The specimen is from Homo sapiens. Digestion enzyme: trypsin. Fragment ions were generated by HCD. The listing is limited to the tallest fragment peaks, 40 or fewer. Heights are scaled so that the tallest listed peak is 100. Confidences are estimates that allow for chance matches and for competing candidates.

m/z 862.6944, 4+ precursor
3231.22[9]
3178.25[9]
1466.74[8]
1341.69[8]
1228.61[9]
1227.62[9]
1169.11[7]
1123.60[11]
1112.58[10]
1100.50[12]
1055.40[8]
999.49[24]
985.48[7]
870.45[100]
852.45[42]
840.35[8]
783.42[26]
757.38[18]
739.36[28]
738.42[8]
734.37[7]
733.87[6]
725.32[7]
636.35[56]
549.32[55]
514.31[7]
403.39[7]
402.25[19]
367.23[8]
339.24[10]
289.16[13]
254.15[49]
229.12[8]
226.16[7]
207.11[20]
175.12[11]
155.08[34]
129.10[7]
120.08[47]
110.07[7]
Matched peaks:
| m/z | ion |
|---|---|
| 110.07 | imm. H |
| 120.08 | imm. F |
| 155.08 | internal PG |
| 175.12 | y1 |
| 229.12 | internal ID |
| 254.15 | internal PGV |
| 289.16 | y2 |
| 367.23 | internal IPGV |
| 402.25 | y3 |
| 514.31 | internal PGVLF |
| 549.32 | y4 |
| 636.35 | y5 |
| 739.36 | b7-H2O |
| 757.38 | b7 |
| 783.42 | y6 |
| 852.45 | b8-H2O |
| 870.45 | b8 |
| 999.49 | y8 |
| 1112.58 | y9 |
| 1123.60 | b11 |
| 1227.62 | y10 |
Peptide call: EEGKAEIIPGVLFIDEVHMLDIESFSFLNR (90%)
PTMs: none | Chemical formula: C157H243N37O48S | Calculated monoisotopic mass: 3446.7432 Da | Cleavages seen: 12 of 29 | Taxon: Homo sapiens | Precursor neutral mass: 3446.748 Da